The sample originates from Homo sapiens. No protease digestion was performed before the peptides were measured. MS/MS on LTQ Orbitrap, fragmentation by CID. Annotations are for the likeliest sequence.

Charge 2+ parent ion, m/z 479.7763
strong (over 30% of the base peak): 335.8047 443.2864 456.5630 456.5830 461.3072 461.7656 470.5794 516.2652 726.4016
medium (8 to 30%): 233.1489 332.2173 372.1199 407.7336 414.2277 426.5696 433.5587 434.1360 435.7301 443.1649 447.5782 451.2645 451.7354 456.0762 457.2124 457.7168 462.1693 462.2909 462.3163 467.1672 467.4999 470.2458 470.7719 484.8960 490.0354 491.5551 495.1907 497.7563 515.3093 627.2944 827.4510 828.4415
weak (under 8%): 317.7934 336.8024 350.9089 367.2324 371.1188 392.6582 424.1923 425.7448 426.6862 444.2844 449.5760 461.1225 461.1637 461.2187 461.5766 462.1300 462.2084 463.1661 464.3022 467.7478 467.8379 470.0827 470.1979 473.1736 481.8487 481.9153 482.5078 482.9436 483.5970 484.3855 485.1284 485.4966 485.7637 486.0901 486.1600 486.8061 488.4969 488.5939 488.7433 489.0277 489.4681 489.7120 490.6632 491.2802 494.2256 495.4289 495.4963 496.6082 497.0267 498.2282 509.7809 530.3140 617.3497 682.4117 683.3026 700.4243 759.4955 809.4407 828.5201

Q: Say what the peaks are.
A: 233.1489 y2 +TL; 443.2864 y4 +PI; 530.3140 y5 +S; 617.3497 y6 +S; 516.2652 b5; 726.4016 b7 +PI; 827.4510 b8 +T; 809.4407 b8-18; 470.7719 precursor-18^2+

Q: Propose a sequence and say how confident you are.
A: IEVSSPITL - 99%

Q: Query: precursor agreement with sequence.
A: Theoretical m/z 479.7764; mass error -0.2 ppm.

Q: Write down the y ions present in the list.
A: y2, y4, y5 and y6.

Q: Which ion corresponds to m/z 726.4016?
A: The ion b7 gives the peak at m/z 726.4016; it corresponds to the first 7 residues (IEVSSPI), charge 1+.